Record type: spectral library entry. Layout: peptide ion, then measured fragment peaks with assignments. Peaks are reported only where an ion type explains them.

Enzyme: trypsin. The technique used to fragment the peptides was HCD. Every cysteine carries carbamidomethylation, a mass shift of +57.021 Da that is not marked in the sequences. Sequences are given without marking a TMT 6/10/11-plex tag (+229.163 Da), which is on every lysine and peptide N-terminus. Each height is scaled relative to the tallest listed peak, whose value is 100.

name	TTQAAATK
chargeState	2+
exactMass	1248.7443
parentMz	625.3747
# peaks
230.168 100 tag ion
702.393 55 b5
631.356 47 b4
560.320 46 b3
619.393 43 y4
690.429 41 y5
548.356 39 y3
773.429 37 b6
477.320 36 y2
376.273 34 y1
603.362 34 a4
331.216 32 b1
919.533 32 y7
432.263 22 b2
303.221 19 a1
818.487 19 y6
874.476 17 b7
532.326 15 a3
616.370 14 prec-H2O++
674.398 10 a5
616.863 9 prec-NH3++
801.460 9 y6-NH3
404.268 8 a2
542.310 7 b3-H2O
745.435 6 a6
230.112 5 int TQ
414.252 5 b2-H2O
846.482 4 a7
301.148 4 int TQA
856.465 3 b7-H2O
800.477 3 y6-H2O
901.523 3 y7-H2O
//
Match probability: 0.99

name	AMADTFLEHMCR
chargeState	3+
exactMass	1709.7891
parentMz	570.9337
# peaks
120.080 100 imm(F)
618.307 96 b4
719.354 50 b5
603.245 40 y4
110.070 39 imm(H)
732.286 31 y5
466.187 26 y3
845.369 23 y6
432.245 23 b2
701.344 17 b5-H2O
301.206 17 b1
503.281 15 b3
175.118 15 y1
230.169 13 tag ion
691.359 13 a5
302.126 13 y4++
838.427 12 a6
866.419 12 b6
267.107 12 int EH
249.097 10 int EH-H2O
318.121 10 y2-NH3
335.148 9 y2
586.217 8 y4-NH3
398.147 8 int EHM
269.105 8 int HM
992.442 7 y7
380.190 6 int LEH
714.277 6 y5-H2O
273.211 6 a1
449.161 5 y3-NH3
475.287 5 a3
1108.546 4 b8
292.077 3 int MC
357.642 3 y5-H2O++
404.250 2 a2
241.110 2 int HM-CO
//
Match probability: 0.99

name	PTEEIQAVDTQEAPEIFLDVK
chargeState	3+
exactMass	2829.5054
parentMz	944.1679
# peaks
686.351 100 b4
998.528 98 b7
927.491 86 b6
1189.695 81 y8
475.341 77 y2
799.434 74 b5
850.517 62 y5
227.101 60 int PE
1097.596 57 b8
590.367 53 y3
376.273 50 y1
1212.622 44 b9
703.450 44 y4
230.169 31 tag ion
340.185 27 int PEI
963.600 21 y6
1260.731 18 y9
199.107 17 int PE-CO
557.310 17 b3
258.107 16 int QE
230.112 15 int TQ
1570.766 15 b12
1313.669 12 b10
217.081 11 int DT
771.440 11 a5
487.252 10 int PEIF
899.495 10 a6
298.138 10 int EAP
327.128 9 int DTQ-H2O
1641.803 8 b13
658.356 8 a4
970.534 8 a7
199.070 7 int DT-H2O
715.362 7 int PEIFLD
1092.643 7 y7
474.180 7 int DTQE
1295.662 7 b10-H2O
1441.730 7 b11
120.080 6 imm(F)
169.096 6 int AP
1389.775 6 y10
359.154 6 int TQE
171.112 6 int AV
143.117 6 int AV-CO
189.085 6 int DT-CO
242.148 6 int IQ
1069.602 5 a8
345.138 5 int DTQ
212.102 5 int TQ-H2O
428.268 5 b2
//
Match probability: 0.99